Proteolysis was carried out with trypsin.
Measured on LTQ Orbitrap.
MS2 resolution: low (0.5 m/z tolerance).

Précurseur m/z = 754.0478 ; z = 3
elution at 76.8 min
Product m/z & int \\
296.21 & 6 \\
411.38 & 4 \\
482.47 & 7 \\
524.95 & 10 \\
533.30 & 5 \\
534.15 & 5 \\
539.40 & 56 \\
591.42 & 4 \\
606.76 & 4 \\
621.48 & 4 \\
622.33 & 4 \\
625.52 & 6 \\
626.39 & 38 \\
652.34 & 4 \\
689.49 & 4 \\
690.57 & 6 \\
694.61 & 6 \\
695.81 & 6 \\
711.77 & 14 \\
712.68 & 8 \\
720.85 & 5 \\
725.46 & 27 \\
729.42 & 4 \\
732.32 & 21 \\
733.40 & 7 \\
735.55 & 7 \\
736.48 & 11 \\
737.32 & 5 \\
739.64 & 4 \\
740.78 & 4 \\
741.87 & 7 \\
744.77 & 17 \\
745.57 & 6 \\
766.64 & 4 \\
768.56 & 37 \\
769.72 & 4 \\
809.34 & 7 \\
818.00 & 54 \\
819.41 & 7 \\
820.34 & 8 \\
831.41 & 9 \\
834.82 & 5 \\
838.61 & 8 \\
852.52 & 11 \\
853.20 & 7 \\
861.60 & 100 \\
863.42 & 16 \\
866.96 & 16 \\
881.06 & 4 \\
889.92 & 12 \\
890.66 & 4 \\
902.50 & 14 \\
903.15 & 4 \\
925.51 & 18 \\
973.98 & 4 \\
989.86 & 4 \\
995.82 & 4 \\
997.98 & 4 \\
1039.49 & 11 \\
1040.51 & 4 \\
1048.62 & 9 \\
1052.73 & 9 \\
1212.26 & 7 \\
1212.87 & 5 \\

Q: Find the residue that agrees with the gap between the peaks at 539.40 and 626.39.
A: Gap of 86.99 observed, consistent with residue mass 87.03 for serine (S).

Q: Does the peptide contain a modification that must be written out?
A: Yes, the peptide is modified: a heavy SILAC label on R21.

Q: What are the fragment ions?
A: 296.21 -> y2 +DR[Label:13C(6)]; 411.38 -> y3 +D; 482.47 -> y4 +A; 539.40 -> y5 +G; 626.39 -> y6 +S; 725.46 -> y7 +V; 838.61 -> y8 +I; 1048.62 -> y10 +PL; 524.95 -> y10++; 689.49 -> y13++ +PTM; 831.41 -> y15++ +FH; 866.96 -> y16++ +A; 902.50 -> y17++ +A; 995.82 -> y18++ +W; 1052.73 -> y19++ +N; 1212.87 -> b11; 711.77 -> b13++ +PL; 768.56 -> b14++ +I; 818.00 -> b15++ +V; 861.60 -> b16++ +S; 889.92 -> b17++ +G; 925.51 -> b18++ +A; 852.52 -> b16-H2O++

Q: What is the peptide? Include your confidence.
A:
1. GVNWAAFHPTMPLIVSGADDR[Label:13C(6)], 99%